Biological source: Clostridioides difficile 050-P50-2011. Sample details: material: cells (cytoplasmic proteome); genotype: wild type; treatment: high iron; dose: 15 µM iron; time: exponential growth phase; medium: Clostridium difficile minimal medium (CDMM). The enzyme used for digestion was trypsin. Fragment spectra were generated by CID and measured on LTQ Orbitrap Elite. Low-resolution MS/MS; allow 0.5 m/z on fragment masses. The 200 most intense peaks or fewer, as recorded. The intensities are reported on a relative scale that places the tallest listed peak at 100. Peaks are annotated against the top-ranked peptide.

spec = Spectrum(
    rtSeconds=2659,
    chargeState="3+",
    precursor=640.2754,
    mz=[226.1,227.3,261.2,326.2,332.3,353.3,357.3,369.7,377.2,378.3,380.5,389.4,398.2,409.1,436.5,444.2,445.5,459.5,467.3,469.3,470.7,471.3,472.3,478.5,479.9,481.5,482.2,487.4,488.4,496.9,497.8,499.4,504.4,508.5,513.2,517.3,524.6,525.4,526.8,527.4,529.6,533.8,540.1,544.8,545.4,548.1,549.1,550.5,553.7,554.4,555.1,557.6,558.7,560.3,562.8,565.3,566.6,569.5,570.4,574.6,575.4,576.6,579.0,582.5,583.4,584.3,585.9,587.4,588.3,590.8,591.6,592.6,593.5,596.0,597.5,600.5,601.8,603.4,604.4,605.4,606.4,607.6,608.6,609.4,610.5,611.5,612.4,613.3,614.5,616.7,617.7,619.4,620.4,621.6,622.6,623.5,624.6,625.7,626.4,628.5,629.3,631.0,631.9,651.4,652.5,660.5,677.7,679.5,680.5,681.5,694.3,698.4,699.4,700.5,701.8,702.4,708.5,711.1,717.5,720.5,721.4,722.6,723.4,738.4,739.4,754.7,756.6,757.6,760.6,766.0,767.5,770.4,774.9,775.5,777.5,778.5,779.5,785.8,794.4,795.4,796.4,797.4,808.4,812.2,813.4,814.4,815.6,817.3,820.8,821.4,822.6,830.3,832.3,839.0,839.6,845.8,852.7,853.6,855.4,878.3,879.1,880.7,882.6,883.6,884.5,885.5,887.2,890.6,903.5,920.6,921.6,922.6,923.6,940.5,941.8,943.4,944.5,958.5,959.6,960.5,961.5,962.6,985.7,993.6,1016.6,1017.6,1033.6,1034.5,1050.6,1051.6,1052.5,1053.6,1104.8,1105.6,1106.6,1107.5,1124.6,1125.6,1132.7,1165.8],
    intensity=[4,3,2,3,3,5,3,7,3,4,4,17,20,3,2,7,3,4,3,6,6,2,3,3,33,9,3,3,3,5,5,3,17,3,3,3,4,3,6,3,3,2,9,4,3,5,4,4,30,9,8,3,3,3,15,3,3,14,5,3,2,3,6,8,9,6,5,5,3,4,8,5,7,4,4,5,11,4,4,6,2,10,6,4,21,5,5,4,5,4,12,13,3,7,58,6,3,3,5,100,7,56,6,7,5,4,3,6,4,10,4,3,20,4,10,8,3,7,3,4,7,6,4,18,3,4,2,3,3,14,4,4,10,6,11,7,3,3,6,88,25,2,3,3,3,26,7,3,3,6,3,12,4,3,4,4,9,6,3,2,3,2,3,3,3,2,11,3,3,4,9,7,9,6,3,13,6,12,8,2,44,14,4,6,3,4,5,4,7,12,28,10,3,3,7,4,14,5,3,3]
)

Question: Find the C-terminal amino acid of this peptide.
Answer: Lysine, written K.

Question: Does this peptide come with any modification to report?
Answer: Yes. Present: oxidation on M12.

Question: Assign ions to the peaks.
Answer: 261.2 -> y2; 332.3 -> y3; 389.4 -> y4; 504.4 -> y5; 738.4 -> y7; 795.4 -> y8; 398.2 -> y8²⁺; 958.5 -> y9; 479.9 -> y9²⁺; 774.9 -> y14²⁺; 499.4 -> b4; 628.5 -> b5; 699.4 -> b6; 814.4 -> b7; 961.5 -> b8; 481.5 -> b8²⁺; 1124.6 -> b9; 562.8 -> b9²⁺; 591.6 -> b10²⁺; 887.2 -> b16²⁺; 601.8 -> y11-H2O²⁺; 681.5 -> b6-H2O; 582.5 -> b10-H2O²⁺; 553.7 -> y10²⁺ or b9-H2O²⁺; 766.0 -> b13²⁺ or y14-H2O²⁺; 700.5 -> b6 isotope; 739.4 -> y7 isotope; 815.6 -> b7 isotope; 959.6 -> y9 isotope; 962.6 -> b8 isotope; 1125.6 -> b9 isotope

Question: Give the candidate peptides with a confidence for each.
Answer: ELQQEADFYGSM(+15.99)DGANK 99%

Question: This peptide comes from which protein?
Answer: Flagellar biosynthesis protein FlhA (flhA, A0AB74QEE4), residues 172 to 188.

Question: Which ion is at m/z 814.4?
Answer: The peak at m/z 814.4 is assigned to b7, which represents the first 7 residues (ELQQEAD), charge 1+.

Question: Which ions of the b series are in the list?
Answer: b4, b5, b6, b7, b8, b9, b10 and b16.

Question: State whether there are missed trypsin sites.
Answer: It has none.